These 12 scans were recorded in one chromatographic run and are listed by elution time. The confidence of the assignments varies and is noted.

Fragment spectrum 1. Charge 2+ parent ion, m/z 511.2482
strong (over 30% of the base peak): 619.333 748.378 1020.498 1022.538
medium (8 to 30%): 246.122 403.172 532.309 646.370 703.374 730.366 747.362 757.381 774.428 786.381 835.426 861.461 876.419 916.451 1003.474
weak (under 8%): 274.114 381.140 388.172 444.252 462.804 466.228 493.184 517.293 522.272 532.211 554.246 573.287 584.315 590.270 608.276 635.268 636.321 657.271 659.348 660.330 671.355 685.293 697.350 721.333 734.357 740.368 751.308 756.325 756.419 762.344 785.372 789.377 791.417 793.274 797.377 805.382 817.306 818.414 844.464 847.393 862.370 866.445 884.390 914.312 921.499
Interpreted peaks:
532.309: y5
619.333: y6
748.378: y7
861.461: y8
403.172: b3
730.366: y7-18
685.293: b6-18
756.325: b7-18
246.122: a2
Interpretation: C[Carbamidomethyl]LESVNATK (0.70)

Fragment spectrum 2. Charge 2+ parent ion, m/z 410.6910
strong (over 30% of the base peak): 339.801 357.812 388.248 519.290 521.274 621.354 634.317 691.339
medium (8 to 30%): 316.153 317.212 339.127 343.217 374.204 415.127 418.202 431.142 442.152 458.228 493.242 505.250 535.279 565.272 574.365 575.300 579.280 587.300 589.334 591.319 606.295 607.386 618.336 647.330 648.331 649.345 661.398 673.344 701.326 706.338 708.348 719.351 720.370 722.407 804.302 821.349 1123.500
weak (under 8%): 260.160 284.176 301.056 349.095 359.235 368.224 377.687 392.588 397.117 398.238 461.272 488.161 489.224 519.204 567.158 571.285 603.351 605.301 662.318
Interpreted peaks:
317.212: y3
388.248: y4
519.290: y5
634.317: y6
691.339: y7
415.127: b4-18
Interpretation: EGDMAGLK (0.90)
Elemental formula: C33H57N9O13S
Share of listed intensity explained: 25%
Source protein: Translocon Sec61/SecY plug domain-containing protein (PDIGIT_LOCUS14175, A0A9W4XZ04)

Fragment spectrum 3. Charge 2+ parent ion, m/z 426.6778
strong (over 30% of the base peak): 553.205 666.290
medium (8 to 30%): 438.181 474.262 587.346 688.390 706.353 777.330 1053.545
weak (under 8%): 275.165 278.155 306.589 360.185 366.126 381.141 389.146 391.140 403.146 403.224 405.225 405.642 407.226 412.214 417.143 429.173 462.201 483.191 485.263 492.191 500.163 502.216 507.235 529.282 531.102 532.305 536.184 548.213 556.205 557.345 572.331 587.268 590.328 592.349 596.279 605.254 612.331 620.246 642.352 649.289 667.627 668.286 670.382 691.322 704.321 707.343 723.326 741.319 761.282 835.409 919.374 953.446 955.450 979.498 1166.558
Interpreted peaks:
278.155: y2
438.181: y3
553.205: y4
666.290: y5
536.184: y4-17
777.330: y6-18
389.146: int LDC[Carbamidomethyl]
Interpretation: GELDC[Carbamidomethyl]MK (0.60)

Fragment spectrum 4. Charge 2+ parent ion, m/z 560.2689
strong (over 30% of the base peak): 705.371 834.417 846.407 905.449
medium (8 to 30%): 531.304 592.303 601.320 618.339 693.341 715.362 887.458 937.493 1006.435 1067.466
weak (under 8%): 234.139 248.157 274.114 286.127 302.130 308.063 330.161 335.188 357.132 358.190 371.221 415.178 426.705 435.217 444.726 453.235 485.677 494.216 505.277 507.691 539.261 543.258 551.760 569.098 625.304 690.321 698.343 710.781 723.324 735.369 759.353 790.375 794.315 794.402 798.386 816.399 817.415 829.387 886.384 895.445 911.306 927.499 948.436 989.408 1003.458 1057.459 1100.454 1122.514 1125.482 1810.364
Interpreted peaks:
248.157: y2
335.188: y3
531.304: y5
618.339: y6
705.371: y7
834.417: y8
905.449: y9
453.235: y9(2+)
415.178: b4
601.320: y6-17
816.399: y8-18
551.760: precursor-17(2+)
Interpretation: DVAESSPVSTK (0.90)
Elemental formula: C46H78N12O20
Share of listed intensity explained: 49%
Source protein: Uncharacterized protein (PDIGIT_LOCUS3310, A0A9W4U8T6)

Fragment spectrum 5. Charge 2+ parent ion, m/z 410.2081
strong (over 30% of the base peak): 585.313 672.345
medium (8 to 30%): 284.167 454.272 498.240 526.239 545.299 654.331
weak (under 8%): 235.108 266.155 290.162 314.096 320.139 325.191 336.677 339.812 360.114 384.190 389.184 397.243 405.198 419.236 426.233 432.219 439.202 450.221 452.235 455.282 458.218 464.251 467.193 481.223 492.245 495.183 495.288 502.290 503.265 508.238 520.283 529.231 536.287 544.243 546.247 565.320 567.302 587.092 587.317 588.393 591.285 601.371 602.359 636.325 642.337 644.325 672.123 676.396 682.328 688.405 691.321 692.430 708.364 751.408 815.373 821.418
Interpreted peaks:
284.167: y2
454.272: y4
585.313: y5
672.345: y6
336.677: y6(2+)
235.108: b2
654.331: y6-18
389.184: int SMGL
Interpretation: FSMGLHK (0.60)

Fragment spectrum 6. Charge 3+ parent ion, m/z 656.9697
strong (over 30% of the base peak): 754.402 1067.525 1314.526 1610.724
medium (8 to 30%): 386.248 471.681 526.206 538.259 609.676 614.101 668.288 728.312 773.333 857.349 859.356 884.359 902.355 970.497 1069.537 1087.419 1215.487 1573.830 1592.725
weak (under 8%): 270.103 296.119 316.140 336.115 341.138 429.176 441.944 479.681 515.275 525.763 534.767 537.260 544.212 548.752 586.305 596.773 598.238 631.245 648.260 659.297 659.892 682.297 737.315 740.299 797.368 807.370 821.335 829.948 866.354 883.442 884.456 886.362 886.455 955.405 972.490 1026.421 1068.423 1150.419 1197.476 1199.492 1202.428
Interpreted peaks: nothing assigned
Interpretation: unassigned

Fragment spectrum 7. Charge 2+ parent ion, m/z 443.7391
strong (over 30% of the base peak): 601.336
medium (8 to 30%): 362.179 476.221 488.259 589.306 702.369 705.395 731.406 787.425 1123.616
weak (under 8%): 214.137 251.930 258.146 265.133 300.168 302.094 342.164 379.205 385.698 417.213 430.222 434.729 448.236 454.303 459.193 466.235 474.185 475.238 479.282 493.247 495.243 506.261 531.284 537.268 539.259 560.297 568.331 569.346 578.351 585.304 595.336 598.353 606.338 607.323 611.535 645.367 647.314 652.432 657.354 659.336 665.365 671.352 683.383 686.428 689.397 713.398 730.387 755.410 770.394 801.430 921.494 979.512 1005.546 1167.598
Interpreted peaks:
417.213: y3
488.259: y4
601.336: y5
787.425: y6
770.394: y6-17
385.698: y6-17(2+)
Interpretation: VWLANQR (0.55)

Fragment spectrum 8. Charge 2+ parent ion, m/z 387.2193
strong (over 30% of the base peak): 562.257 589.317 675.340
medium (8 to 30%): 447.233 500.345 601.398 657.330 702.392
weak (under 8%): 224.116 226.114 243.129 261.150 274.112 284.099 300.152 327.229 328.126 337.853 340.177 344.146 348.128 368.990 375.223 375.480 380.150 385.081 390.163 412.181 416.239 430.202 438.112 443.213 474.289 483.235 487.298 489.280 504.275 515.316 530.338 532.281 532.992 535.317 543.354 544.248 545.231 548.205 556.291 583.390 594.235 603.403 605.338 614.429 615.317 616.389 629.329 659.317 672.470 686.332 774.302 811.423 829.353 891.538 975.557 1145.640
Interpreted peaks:
375.223: y3
474.289: y4
589.317: y5
702.392: y6
300.152: b3
Interpretation: ALDVIDK (0.65)

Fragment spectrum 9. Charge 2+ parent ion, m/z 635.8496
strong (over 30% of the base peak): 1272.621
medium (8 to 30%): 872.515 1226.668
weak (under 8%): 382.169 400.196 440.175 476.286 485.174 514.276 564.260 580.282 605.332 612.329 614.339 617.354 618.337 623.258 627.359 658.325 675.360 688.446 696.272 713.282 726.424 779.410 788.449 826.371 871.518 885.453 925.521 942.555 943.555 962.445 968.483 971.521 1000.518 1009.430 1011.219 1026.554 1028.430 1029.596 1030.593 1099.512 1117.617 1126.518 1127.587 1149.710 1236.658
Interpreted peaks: nothing assigned
Interpretation: not identified

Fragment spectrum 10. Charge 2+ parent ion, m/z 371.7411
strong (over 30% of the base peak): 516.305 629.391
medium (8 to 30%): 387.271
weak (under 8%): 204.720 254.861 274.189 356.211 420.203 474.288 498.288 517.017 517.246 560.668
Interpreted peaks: nothing assigned
Interpretation: unidentified

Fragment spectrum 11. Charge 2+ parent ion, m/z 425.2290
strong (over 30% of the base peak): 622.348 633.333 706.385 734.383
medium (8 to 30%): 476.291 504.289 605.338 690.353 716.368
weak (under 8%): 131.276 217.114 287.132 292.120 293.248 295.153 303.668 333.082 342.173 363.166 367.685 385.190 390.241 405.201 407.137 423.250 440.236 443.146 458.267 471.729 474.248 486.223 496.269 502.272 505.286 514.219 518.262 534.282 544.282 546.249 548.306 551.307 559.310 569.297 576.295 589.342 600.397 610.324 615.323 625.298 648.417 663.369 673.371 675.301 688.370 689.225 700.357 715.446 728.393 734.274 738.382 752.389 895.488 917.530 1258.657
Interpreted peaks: nothing assigned
Interpretation: none found

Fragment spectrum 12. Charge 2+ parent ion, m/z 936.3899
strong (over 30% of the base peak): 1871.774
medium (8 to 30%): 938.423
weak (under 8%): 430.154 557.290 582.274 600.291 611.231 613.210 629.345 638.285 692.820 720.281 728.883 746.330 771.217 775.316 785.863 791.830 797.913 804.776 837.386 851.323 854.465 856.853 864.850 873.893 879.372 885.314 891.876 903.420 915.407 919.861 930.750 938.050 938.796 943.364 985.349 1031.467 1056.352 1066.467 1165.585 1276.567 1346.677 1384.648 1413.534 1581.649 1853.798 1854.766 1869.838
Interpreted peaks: nothing assigned
Interpretation: none found

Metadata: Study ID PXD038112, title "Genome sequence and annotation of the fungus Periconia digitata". Material from Periconia digitata was analysed. Recorded for this sample: strain: Y3 (CNCM I-4278); material: mycelium. Peptides were produced with trypsin as the protease. Instrument of acquisition: timsTOF Pro.